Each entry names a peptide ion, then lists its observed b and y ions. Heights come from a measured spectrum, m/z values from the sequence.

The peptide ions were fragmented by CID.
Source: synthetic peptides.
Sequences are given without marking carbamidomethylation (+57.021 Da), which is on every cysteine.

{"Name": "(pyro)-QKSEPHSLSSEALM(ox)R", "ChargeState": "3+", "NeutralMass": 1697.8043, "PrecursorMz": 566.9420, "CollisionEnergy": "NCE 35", "peaks": [[175.119,4.0,"y1"],[218.123,2.0,"y3 2+"],[240.134,26.0,"b2"],[253.641,2.0,"y4 2+"],[277.134,2.0,"b5 2+"],[322.154,13.0,"y2"],[327.166,8.0,"b3"],[345.664,21.0,"b6 2+"],[361.679,4.0,"y6 2+"],[389.180,27.0,"b7 2+"],[405.195,5.0,"y7 2+"],[435.238,30.0,"y3"],[445.722,15.0,"b8 2+"],[456.209,58.0,"b4"],[461.737,3.0,"y8 2+"],[489.238,17.0,"b9 2+"],[505.253,9.0,"y9 2+"],[506.276,51.0,"y4"],[532.754,11.0,"b10 2+"],[553.262,4.0,"b5"],[573.782,11.0,"y10 2+"],[597.275,11.0,"b11 2+"],[622.309,100.0,"y11 2+"],[632.794,12.0,"b12 2+"],[635.318,25.0,"y5"],[686.830,6.0,"y12 2+"],[689.336,6.0,"b13 2+"],[690.321,27.0,"b6"],[722.350,43.0,"y6"],[730.346,62.0,"y13 2+"],[762.854,4.0,"b14 2+"],[777.353,11.0,"b7"],[809.382,66.0,"y7"],[890.437,8.0,"b8"],[922.466,15.0,"y8"],[977.469,7.0,"b9"],[1009.498,21.0,"y9"],[1064.501,2.0,"b10"]]}

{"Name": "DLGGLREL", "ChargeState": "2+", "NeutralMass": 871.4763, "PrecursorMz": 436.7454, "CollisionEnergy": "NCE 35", "peaks": [[132.102,1.0,"y1"],[229.118,30.0,"b2"],[286.140,5.0,"b3"],[322.690,3.0,"y6 2+"],[343.161,6.0,"b4"],[371.198,2.0,"b7 2+"],[379.232,3.0,"y7 2+"],[417.246,17.0,"y3"],[456.245,8.0,"b5"],[530.330,7.0,"y4"],[587.351,11.0,"y5"],[612.346,3.0,"b6"],[644.373,100.0,"y6"],[741.389,5.0,"b7"]]}

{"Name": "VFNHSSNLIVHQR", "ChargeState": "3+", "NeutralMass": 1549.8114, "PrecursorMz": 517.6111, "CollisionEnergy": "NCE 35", "peaks": [[175.119,4.0,"y1"],[220.622,10.0,"y3 2+"],[247.144,6.0,"b2"],[270.156,13.0,"y4 2+"],[303.178,12.0,"y2"],[326.698,8.0,"y5 2+"],[336.659,4.0,"b6 2+"],[361.187,2.0,"b3"],[383.240,5.0,"y6 2+"],[393.680,3.0,"b7 2+"],[440.236,51.0,"y3"],[450.222,20.0,"b8 2+"],[483.778,13.0,"y8 2+"],[498.246,13.0,"b4"],[506.764,14.0,"b9 2+"],[527.294,10.0,"y9 2+"],[539.305,100.0,"y4"],[556.298,3.0,"b10 2+"],[585.278,2.0,"b5"],[595.823,25.0,"y10 2+"],[624.828,11.0,"b11 2+"],[652.389,58.0,"y5"],[672.310,23.0,"b6"],[688.857,2.0,"b12 2+"],[726.379,11.0,"y12 2+"],[765.473,2.0,"y6"],[786.353,10.0,"b7"],[899.437,37.0,"b8"],[966.548,1.0,"y8"],[1012.521,10.0,"b9"],[1053.580,2.0,"y9"],[1111.589,3.0,"b10"]]}

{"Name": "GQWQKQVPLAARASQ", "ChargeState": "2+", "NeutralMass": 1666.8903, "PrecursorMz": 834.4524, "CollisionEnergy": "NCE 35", "peaks": [[372.167,5.0,"b3"],[461.247,6.0,"y4"],[500.225,4.0,"b4"],[532.284,9.0,"y5"],[533.296,2.0,"b9 2+"],[584.844,6.0,"y11 2+"],[603.321,8.0,"y6"],[604.333,2.0,"b11 2+"],[628.320,3.0,"b5"],[648.873,4.0,"y12 2+"],[682.383,1.0,"b12 2+"],[716.405,3.0,"y7"],[741.912,23.0,"y13 2+"],[756.379,16.0,"b6"],[805.942,2.0,"y14 2+"],[813.458,100.0,"y8"],[855.447,26.0,"b7"],[912.526,37.0,"y9"],[952.500,2.0,"b8"],[1040.585,51.0,"y10"],[1065.584,4.0,"b9"],[1136.621,4.0,"b10"],[1168.680,21.0,"y11"],[1207.658,4.0,"b11"],[1296.738,4.0,"y12"]]}

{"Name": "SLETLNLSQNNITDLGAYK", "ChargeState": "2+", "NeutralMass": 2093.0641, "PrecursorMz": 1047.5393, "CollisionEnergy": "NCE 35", "peaks": [[310.176,4.0,"y2"],[381.213,4.0,"y3"],[431.214,2.0,"b4"],[438.235,29.0,"y4"],[544.298,4.0,"b5"],[551.319,16.0,"y5"],[658.341,4.0,"b6"],[666.346,15.0,"y6"],[718.873,1.0,"y13 2+"],[767.393,42.0,"y7"],[771.425,25.0,"b7"],[775.894,3.0,"y14 2+"],[832.436,4.0,"y15 2+"],[858.457,7.0,"b8"],[880.477,10.0,"y8"],[882.960,12.0,"y16 2+"],[947.481,6.0,"y17 2+"],[986.515,7.0,"b9"],[994.520,20.0,"y9"],[1004.023,2.0,"y18 2+"],[1100.558,6.0,"b10"],[1108.563,34.0,"y10"],[1214.601,5.0,"b11"],[1236.622,22.0,"y11"],[1323.654,100.0,"y12"],[1327.685,21.0,"b12"],[1428.733,6.0,"b13"],[1436.738,24.0,"y13"],[1543.760,10.0,"b14"],[1550.781,36.0,"y14"],[1656.844,19.0,"b15"],[1663.865,4.0,"y15"],[1713.865,3.0,"b16"],[1764.913,1.0,"y16"],[1784.902,8.0,"b17"],[1947.966,4.0,"b18"]]}

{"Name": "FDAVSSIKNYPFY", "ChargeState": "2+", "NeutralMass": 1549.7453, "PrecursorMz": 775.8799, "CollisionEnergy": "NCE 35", "peaks": [[263.103,9.0,"b2"],[329.150,4.0,"y2"],[334.140,14.0,"b3"],[416.205,1.0,"y6 2+"],[426.202,51.0,"y3"],[433.208,10.0,"b4"],[516.263,3.0,"y8 2+"],[520.240,4.0,"b5"],[559.779,1.0,"y9 2+"],[563.282,3.0,"b10 2+"],[589.266,12.0,"y4"],[607.272,5.0,"b6"],[609.314,2.0,"y10 2+"],[611.809,11.0,"b11 2+"],[644.832,3.0,"y11 2+"],[685.343,23.0,"b12 2+"],[702.346,16.0,"y12 2+"],[703.309,7.0,"y5"],[720.356,11.0,"b7"],[831.404,49.0,"y6"],[848.451,3.0,"b8"],[944.488,18.0,"y7"],[962.494,8.0,"b9"],[1031.520,24.0,"y8"],[1118.552,56.0,"y9"],[1125.557,100.0,"b10"],[1217.620,5.0,"y10"],[1222.610,2.0,"b11"],[1288.657,2.0,"y11"],[1369.679,4.0,"b12"]]}